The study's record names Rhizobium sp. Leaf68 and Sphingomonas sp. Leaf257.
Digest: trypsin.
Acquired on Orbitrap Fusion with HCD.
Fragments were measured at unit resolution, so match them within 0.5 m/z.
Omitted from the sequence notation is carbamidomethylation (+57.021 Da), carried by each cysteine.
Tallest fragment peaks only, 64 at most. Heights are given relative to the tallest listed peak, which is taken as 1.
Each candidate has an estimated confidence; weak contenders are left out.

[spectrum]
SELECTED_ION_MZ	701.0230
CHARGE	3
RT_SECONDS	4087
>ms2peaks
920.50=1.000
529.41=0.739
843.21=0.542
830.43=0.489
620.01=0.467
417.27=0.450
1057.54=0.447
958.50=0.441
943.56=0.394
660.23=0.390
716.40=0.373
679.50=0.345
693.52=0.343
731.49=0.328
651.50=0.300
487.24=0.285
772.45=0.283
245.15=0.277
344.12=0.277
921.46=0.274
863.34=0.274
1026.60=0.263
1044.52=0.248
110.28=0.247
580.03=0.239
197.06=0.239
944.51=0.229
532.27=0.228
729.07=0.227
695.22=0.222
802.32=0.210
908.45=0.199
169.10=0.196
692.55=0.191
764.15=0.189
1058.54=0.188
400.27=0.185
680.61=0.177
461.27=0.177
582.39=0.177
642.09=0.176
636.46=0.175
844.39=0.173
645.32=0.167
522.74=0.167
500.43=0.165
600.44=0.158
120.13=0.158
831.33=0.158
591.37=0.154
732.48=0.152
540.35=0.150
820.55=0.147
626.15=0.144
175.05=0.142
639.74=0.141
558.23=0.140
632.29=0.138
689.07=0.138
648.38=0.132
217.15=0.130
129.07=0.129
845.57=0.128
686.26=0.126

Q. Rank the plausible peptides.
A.
1. GRAPYDAVLTHGFALDGQGR 0.99

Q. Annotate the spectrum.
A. 920.50 (y9+), 529.41 (y10++), 843.21 (b16++), 830.43 (b8+), 620.01 (b12++), 417.27 (y4+), 1057.54 (y10+), 943.56 (b9+), 660.23 (b6+), 716.40 (y7+), 693.52 (b13++), 731.49 (b7+), 921.46 (y9+ isotope), 863.34 (y8+), 1026.60 (b10-H2O+), 1044.52 (b10+), 580.03 (y11++), 532.27 (y5+), 729.07 (b14++), 695.22 (precursor-H2O+++), 1058.54 (y10+ isotope), 582.39 (b11-H2O++), 636.46 (y12++), 645.32 (y6+), 522.74 (b10++), 120.13 (immonium F), 831.33 (b8+ isotope), 591.37 (b11++), 732.48 (b7+ isotope), 175.05 (y1+)

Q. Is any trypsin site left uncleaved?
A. Uncut after R2; total 1.

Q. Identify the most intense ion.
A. It is y9+ at m/z 920.50: the last 9 residues (GFALDGQGR), charge 1+.